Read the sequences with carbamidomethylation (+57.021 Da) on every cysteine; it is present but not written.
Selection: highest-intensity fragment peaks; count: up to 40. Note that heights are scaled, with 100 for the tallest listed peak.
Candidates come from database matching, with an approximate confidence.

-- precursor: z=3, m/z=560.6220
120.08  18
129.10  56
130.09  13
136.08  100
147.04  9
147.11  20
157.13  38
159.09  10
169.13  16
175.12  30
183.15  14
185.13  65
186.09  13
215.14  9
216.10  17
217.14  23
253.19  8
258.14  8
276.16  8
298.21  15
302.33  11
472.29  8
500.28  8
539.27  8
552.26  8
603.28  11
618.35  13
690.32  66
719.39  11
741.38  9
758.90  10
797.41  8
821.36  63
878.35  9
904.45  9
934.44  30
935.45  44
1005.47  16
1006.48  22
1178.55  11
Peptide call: YPIKTDENTTQIEK
P(correct): 99%
Mods: none
Precursor error: +1.7 ppm
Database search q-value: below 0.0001
Protein: LSU ribosomal protein L23P (QR46_3221, A0A132NRZ2)
Protein's organism: Giardia duodenalis
Precursor neutral mass: 1678.844 Da
Order not shown by the fragments: P2-K4, T5-N8, T10-I12
Assigned peaks: 147.11: y1, 276.16: y2, 618.35: y5, 719.39: y6, 1178.55: y10, 758.90: y13(2+), 129.10: y1-H2O, 130.09: y1-NH3, 258.14: y2-H2O, 500.28: y4-NH3, 136.08: imm Y
Probably mixed in: IAIMSNENAR/2 at m/z 559.79, with 175.12: y1, 185.13: b2, 298.21: b3, 603.28: y5, 690.32: y6, 821.36: y7, 934.44: y8

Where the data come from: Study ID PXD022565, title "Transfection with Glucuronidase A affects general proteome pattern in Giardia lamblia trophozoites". Source species: Giardia duodenalis assemblage B. Experimental condition: strain: WBC6; material: trophozoites; genotype: wild type (untransfected); medium: modified TYI-S-33. Cleavage enzyme: trypsin. Run on Q Exactive HF, fragmented with HCD.